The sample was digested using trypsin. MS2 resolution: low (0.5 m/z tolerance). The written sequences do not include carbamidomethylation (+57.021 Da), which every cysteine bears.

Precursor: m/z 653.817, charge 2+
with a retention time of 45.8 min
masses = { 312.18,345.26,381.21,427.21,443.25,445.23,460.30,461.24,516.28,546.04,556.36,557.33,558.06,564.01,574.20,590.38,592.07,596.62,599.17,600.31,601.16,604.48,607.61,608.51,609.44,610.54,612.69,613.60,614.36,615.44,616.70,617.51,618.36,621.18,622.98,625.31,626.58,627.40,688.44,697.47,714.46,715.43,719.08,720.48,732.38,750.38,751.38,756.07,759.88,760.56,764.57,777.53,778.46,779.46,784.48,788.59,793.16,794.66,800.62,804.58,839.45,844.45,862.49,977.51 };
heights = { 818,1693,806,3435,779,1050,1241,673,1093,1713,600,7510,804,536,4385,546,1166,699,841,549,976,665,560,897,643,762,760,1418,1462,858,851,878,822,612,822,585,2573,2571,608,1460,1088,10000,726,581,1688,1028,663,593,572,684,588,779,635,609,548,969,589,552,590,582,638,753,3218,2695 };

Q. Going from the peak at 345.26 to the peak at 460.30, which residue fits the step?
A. That is a gap of 115.04, so it matches aspartate (D) (residue mass 115.03).

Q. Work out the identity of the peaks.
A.
b3-H2O+: 312.18
y3+: 345.26
b4-H2O+: 427.21
y4-NH3+: 443.25
b4+: 445.23
y4+: 460.30
y10++: 546.04
y5+: 557.33
b5-H2O+: 574.20
y7+: 715.43
b7-H2O+: 732.38
b7+: 750.38
y8-H2O+: 844.45
y8+: 862.49
y9+: 977.51

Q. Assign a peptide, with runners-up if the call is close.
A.
#1 ESIDFASPDAVR - very strong, 99%

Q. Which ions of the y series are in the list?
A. y3, y4, y5, y7, y8, y9 and y10.